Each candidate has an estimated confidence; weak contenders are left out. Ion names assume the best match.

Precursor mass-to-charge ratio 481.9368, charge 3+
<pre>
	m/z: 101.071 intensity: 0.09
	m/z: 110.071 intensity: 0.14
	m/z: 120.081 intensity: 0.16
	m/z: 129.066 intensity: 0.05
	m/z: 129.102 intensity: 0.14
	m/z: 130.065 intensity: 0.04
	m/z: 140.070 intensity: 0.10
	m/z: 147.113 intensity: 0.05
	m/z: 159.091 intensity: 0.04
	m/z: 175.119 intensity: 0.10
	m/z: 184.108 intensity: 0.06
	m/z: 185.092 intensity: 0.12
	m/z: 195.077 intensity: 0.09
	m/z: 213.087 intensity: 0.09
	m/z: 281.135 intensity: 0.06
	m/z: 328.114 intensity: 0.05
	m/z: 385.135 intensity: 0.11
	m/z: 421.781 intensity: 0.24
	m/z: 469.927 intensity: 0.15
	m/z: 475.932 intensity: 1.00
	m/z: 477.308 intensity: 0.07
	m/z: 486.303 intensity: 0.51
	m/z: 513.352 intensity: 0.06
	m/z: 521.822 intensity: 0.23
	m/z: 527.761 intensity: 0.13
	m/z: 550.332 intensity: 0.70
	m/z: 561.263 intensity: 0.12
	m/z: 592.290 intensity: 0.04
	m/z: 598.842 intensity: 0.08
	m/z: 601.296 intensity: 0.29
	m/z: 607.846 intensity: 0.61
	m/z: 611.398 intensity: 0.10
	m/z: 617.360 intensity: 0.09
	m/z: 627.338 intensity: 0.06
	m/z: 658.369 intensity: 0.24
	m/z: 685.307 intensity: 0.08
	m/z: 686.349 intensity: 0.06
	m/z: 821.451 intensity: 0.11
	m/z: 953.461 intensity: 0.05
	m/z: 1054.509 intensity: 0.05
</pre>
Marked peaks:
y1 +R 175.12
y7++ 421.78
y8++ +E 486.30
y9++ +A 521.82
y10++ +G 550.33
y11++ +D 607.85
y12++ +T 658.37
y5-NH3 611.40
y11-H2O++ 598.84
b2-NH3 213.09
b3-NH3 328.11
b4-NH3 385.14
a1 101.07
precursor-H2O+++ 475.93
internal-GA 129.07
Interpretation: QTDGAETIALRLR
Confidence: high
Also possible: -
Modified residues: none
Formula: C60H106N20O21
Precursor mass error: +3.1 ppm
Share of listed intensity explained: 64%
Cleavages seen: 7 of 12
Protein: Guanylate kinase (Amuc_1489, B2UL38)
Protein positions: 145-157
Order not fixed by the main ion series: T7-L12

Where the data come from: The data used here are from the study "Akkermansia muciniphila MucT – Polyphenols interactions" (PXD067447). The sample under study is from Akkermansia muciniphila ATCC BAA-835. The sample: strain: MucT (ATCC BAA-835); material: cells; medium: basal medium; treatment: vehicle control; time: 21 h. Peptides were generated by digestion with trypsin. Run on Orbitrap Exploris 480, fragmented with HCD.